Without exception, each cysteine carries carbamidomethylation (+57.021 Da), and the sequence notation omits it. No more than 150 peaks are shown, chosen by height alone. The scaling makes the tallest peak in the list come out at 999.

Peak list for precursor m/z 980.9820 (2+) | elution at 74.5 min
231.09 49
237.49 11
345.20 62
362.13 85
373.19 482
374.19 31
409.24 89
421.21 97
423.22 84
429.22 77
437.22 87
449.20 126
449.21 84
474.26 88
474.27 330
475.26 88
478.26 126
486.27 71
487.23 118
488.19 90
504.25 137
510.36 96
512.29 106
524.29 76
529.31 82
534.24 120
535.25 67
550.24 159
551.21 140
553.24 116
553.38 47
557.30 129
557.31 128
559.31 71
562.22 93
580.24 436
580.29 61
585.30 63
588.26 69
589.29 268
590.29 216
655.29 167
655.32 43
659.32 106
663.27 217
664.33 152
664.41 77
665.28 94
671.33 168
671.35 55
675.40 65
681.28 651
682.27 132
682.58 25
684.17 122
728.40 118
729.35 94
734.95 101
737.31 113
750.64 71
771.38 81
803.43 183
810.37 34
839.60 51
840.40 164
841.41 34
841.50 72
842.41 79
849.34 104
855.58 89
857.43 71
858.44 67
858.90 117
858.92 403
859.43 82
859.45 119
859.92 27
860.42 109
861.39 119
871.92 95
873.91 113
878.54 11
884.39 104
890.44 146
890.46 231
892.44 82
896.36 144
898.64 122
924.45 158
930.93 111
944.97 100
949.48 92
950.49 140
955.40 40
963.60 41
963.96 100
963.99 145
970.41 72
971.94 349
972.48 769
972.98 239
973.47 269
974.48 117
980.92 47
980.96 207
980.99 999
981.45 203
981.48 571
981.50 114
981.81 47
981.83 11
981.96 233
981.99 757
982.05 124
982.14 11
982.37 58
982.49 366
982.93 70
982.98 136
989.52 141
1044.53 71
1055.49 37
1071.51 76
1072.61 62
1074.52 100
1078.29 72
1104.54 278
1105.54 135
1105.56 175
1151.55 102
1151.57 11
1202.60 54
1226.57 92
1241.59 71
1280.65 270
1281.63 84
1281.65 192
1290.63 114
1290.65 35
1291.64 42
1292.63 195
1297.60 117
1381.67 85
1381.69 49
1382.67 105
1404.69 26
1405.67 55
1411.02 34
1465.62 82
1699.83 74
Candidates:
1) LMQLANWDVSTLDPMVK: 99%
Mods: none; Formula: C87H141N21O26S2; Theoretical neutral mass: 1959.9798 Da; Precursor neutral mass: 1959.949 Da; Residues the ladder does not order: T11-L12, P14-K17
Assigned peaks:
mz,ion
474.27,y4
589.29,y5
803.43,y7
890.46,y8
989.52,y9
1104.54,y10
1290.63,y11
1404.69,y12
858.92,y15 2+
924.45,y16 2+
373.19,b3
486.27,b4
557.31,b5
671.35,b6
857.43,b7
972.48,b8
1071.51,b9
437.22,y8-NH3 2+
729.35,y13-H2O 2+
1699.83,y15-NH3
840.40,b7-NH3
1241.59,b11-H2O
345.20,a3
529.31,a5
980.99,precursor 2+
374.19,b3 13C
841.41,b7-NH3 13C
858.44,b7 13C
859.43,y15 2+ 13C
1105.54,y10 13C
Likely co-fragmented peptide: AFTEMTPSFFEENILGK/2 at m/z 980.96, with b5 580.24, b6 681.28, y11 1280.65, y12 1381.69

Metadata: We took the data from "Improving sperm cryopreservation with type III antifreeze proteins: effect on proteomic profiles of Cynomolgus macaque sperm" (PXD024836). Sample conditions: organism: Macaca fascicularis; material: sperm. Protein cleavage by trypsin. Instrument used: timsTOF Pro.